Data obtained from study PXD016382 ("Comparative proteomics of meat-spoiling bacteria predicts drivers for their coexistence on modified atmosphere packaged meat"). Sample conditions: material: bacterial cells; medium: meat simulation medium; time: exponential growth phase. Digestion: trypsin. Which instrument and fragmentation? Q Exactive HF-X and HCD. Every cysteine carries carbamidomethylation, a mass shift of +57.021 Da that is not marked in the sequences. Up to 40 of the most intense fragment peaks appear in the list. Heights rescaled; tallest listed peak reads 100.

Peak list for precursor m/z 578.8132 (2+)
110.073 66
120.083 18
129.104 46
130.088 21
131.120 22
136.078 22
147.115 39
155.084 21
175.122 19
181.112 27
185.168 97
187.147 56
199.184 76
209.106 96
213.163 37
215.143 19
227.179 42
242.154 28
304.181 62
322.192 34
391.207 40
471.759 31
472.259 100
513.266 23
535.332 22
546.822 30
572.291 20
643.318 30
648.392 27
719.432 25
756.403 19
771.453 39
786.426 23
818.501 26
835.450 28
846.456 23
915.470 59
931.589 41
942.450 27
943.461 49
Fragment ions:
* 175.122 = y1
* 572.291 = y4
* 786.426 = y6
* 915.470 = y7
* 242.154 = b2
* 513.266 = y8-H2O 2+
* 120.083 = imm F
* 136.078 = imm Y
Best hit: IQETLYFSR, 99%
Molecular formula: C53H81N13O16 | Theoretical neutral mass: 1155.5924 Da | Intensity explained: 14% | Bonds covered: 4 of 8 | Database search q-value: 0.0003 | Precursor neutral mass: 1155.612 Da | Order not shown by the fragments: I1-Q2, T4-L5, Y6-S8
Probable second peptide in the scan: LILVAPHGPLK (2+), giving y1 147.115, b2 227.179, y6 648.392, y7 719.432, y8 818.501, y9 931.589